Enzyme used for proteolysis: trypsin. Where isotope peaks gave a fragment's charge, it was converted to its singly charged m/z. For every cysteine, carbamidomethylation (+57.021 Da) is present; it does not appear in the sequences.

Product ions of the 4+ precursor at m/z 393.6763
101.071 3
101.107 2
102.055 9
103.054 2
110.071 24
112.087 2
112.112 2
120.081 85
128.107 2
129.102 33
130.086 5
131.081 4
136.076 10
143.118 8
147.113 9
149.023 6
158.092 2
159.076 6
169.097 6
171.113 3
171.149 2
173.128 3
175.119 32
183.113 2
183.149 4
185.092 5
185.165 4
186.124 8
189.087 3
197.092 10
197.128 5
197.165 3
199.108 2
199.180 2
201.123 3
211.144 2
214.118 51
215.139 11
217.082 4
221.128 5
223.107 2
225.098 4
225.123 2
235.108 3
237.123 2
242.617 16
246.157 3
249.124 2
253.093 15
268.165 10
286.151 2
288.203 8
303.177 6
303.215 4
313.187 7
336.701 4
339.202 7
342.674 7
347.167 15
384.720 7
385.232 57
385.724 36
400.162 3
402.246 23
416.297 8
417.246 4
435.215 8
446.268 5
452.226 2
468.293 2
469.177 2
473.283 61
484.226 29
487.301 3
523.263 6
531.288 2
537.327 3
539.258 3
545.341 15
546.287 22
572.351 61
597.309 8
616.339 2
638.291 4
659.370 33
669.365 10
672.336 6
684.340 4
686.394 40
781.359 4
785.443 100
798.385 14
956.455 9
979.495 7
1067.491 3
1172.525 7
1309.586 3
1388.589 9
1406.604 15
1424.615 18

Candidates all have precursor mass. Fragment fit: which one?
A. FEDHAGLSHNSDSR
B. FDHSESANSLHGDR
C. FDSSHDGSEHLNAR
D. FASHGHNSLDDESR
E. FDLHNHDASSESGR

Selected: B, FDHSESANSLHGDR.

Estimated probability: 99%
Fragment annotation:
102.06,Imm-E
110.07,Imm-H
112.09,Imm-R-NH3
120.08,Imm-F
158.09,y_1-NH3
175.12,y_1
235.11,a_2
242.62,y_4^2
342.67,y_6^2
347.17,y_3
400.16,b_3
435.22,y_8^2
452.23,internal NSLH
484.23,y_4
597.31,y_5
684.34,y_6
781.36,y_7-NH3
798.39,y_7
956.46,y_9
1067.49,y_10-H2O
1172.53,y_11
1309.59,y_12
1406.60,y_13-H2O
1424.62,y_13